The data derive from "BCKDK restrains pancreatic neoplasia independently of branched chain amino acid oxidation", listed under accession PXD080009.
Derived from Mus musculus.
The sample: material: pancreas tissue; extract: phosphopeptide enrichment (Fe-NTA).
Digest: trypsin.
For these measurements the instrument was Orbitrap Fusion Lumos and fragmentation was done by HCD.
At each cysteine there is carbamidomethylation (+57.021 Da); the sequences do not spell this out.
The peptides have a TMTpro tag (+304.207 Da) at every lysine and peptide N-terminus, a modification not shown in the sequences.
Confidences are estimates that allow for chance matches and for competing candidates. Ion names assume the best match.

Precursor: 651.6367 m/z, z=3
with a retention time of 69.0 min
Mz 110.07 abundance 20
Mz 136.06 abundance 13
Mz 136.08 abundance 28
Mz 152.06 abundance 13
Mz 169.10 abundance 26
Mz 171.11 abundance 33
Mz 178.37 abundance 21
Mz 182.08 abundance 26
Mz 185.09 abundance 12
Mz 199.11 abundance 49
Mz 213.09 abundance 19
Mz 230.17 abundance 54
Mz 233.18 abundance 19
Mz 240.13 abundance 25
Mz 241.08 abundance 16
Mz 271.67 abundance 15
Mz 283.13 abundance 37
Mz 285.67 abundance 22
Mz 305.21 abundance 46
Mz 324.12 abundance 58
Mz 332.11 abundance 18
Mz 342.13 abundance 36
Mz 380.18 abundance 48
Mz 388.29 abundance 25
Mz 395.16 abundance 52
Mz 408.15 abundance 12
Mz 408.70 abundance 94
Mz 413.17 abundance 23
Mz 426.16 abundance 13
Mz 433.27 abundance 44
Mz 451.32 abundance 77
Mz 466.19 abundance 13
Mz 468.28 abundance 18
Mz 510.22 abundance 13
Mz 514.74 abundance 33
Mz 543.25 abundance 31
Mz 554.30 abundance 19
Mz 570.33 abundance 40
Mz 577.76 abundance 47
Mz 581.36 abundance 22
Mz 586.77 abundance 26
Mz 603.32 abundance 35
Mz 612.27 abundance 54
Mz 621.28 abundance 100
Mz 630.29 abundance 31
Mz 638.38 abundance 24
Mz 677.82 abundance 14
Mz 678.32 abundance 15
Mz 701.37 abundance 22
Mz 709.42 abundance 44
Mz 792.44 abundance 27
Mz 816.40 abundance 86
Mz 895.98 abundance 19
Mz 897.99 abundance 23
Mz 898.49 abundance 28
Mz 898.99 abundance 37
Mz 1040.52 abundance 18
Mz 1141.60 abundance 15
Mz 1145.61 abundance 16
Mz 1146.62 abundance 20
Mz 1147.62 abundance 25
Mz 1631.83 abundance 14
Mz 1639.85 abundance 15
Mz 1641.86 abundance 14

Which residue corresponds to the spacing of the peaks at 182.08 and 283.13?
Observed 101.05, residue mass 101.05, matched to threonine (T).

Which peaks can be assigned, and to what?
182.08 y1 | 283.13 y2 | 380.18 y3 | 433.27 b1 | 570.33 b2 | 285.67 b2^2+ | 701.37 b3 | 816.40 b4 | 408.70 b4^2+ | 514.74 b6^2+ | 543.25 b7^2+ | 586.77 b8^2+ | 630.29 b9^2+ | 577.76 b8-H2O^2+ | 621.28 b9-H2O^2+ | 677.82 b10-H2O^2+ | 110.07 immonium H | 136.08 immonium Y | 305.21 cleaved tag | 678.32 b10-H2O^2+ isotope

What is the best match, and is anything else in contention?
1. QHMDPDGSSINSPTY, almost certain, 99%

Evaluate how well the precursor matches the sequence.
The theoretical m/z is 651.6375, which gives an error of -1.2 ppm.